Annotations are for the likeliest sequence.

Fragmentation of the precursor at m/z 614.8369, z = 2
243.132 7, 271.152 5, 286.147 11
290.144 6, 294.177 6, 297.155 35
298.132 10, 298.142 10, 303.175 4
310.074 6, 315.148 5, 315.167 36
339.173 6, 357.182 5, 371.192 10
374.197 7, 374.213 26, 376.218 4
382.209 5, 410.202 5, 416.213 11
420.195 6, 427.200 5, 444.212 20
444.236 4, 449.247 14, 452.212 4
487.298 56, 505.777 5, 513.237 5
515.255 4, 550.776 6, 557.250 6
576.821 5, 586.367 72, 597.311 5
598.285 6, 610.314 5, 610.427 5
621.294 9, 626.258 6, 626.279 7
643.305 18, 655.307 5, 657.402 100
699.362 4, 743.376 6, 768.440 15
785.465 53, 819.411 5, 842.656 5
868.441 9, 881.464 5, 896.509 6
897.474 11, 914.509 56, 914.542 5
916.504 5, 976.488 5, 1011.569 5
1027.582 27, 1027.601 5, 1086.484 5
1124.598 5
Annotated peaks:
m/z 303.18: y2
m/z 374.21: y3
m/z 487.30: y4
m/z 586.37: y5
m/z 657.40: y6
m/z 785.47: y7
m/z 914.51: y8
m/z 1027.58: y9
m/z 315.17: b3
m/z 444.21: b4
m/z 643.31: b6
m/z 286.15: y2-NH3
m/z 357.18: y3-NH3
m/z 768.44: y7-NH3
m/z 896.51: y8-H2O
m/z 897.47: y8-NH3
m/z 449.25: y8-NH3^2
m/z 505.78: y9-NH3^2
m/z 297.16: b3-H2O
m/z 298.14: b3-NH3
m/z 626.28: b6-NH3
m/z 416.21: a4
m/z 243.13: internal LE
m/z 371.19: internal LEQ
Best candidate: NSLEQAVIAQR 99%
PTMs: none | Calculated mass: 1227.6571 Da | Mass error: +1.7 ppm | Explained intensity: 73% | Bonds covered: 8 of 10 | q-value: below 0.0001 | From protein: Multidrug resistance protein A, efflux pump (CCNA_03830, A0A0H3CCL9)

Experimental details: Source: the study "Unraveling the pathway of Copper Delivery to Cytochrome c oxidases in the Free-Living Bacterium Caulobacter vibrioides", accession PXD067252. In terms of species, the sample is from Caulobacter vibrioides NA1000. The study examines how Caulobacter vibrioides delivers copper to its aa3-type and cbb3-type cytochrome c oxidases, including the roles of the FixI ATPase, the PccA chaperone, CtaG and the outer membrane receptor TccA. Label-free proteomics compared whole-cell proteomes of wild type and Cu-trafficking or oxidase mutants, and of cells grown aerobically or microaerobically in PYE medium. Conditions of this sample: strain: NA1000; material: whole cells. The digest was prepared with trypsin. Acquisition was done on timsTOF Pro.